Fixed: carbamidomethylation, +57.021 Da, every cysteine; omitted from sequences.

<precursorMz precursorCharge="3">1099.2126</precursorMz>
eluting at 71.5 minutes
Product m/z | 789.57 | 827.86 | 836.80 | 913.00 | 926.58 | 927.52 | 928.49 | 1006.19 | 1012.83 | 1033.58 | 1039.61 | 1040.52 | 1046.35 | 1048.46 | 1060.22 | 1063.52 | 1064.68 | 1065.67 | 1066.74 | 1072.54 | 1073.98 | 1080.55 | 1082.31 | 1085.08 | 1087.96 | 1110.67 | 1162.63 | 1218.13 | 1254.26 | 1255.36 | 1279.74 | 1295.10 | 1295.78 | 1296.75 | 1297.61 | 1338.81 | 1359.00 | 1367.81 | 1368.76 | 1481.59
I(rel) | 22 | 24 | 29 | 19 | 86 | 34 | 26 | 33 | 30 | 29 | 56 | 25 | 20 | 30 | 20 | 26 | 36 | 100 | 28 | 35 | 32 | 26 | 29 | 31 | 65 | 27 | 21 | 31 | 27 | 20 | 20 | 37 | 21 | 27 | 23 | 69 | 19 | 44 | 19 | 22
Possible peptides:
  EAFCLSHQEVATANLAWASVAIHQVQVCR	0.90
PTMs: only the fixed ones | Monoisotopic mass: 3294.6026 Da | Intensity explained: 42% | Order taken from the database: E1-S6, H7-V10, T12-W17, S19-V20, Q24-V27, C28-R29
Marked peaks: 789.57 is y6 | 926.58 is y7 | 1039.61 is y8 | 1110.67 is y9 | 1296.75 is y11 | 1367.81 is y12 | 1012.83 is y18^2 | 1048.46 is y19^2 | 1295.10 is y23^2 | 1254.26 is b23^2 | 1481.59 is b27^2 | 1279.74 is y11-NH3 | 836.80 is b15^2 or b23^3 | 927.52 is y7 13C | 1040.52 is y8 13C | 1297.61 is y11 13C | 1368.76 is y12 13C

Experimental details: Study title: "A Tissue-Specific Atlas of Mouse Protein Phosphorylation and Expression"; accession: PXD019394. Source organism: Mus musculus. Sample details: run type: fraction series; material: brain; extract: whole proteome, in-gel tryptic digest; fraction: 6. Enzyme: trypsin. Tandem mass spectra were obtained on LTQ Orbitrap by means of CID fragmentation. Expect fragment mass errors of up to 0.5 m/z.